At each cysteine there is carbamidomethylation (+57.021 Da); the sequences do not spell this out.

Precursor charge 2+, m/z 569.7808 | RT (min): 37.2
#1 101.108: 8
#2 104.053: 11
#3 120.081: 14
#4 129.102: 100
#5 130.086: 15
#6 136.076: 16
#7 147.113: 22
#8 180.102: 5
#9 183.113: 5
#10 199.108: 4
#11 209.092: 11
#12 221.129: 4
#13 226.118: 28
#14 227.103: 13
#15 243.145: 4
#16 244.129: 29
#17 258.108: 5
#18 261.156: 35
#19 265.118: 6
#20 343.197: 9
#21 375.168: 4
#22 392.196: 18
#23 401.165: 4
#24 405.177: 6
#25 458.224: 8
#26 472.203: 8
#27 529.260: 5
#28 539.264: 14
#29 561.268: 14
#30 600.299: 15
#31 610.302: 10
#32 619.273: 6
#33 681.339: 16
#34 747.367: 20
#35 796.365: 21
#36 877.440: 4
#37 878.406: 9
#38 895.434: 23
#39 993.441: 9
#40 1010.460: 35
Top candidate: KDVDAAFMNK (prob. 99%)
Chemical formula: C49H79N13O16S
Measured neutral mass: 1137.547 Da
Residues the ladder does not order: none
Labelled peaks:
#1 101.108: 8 a1
#2 104.053: 11 imm. M
#3 120.081: 14 imm. F
#4 129.102: 100 y1-H2O
#5 130.086: 15 y1-NH3
#6 136.076: 16 ?
#7 147.113: 22 y1
#8 180.102: 5 ?
#9 183.113: 5 ?
#10 199.108: 4 ?
#11 209.092: 11 ?
#12 221.129: 4 ?
#13 226.118: 28 b2-H2O
#14 227.103: 13 b2-NH3
#15 243.145: 4 y2-H2O
#16 244.129: 29 b2
#17 258.108: 5 internal DAA
#18 261.156: 35 y2
#19 265.118: 6 ?
#20 343.197: 9 b3
#21 375.168: 4 y3-NH3
#22 392.196: 18 y3
#23 401.165: 4 internal DVDA
#24 405.177: 6 internal DAAF
#25 458.224: 8 b4
#26 472.203: 8 ?
#27 529.260: 5 b5
#28 539.264: 14 y4
#29 561.268: 14 precursor-NH3++
#30 600.299: 15 b6
#31 610.302: 10 y5
#32 619.273: 6 ?
#33 681.339: 16 y6
#34 747.367: 20 b7
#35 796.365: 21 y7
#36 877.440: 4 ?
#37 878.406: 9 b8
#38 895.434: 23 y8
#39 993.441: 9 y9-NH3
#40 1010.460: 35 y9

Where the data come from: Taxonomy: Homo sapiens. Experimental condition: material: saliva; clinical group: healthy; fraction: 7. Proteins were digested with trypsin. Fragmentation = HCD.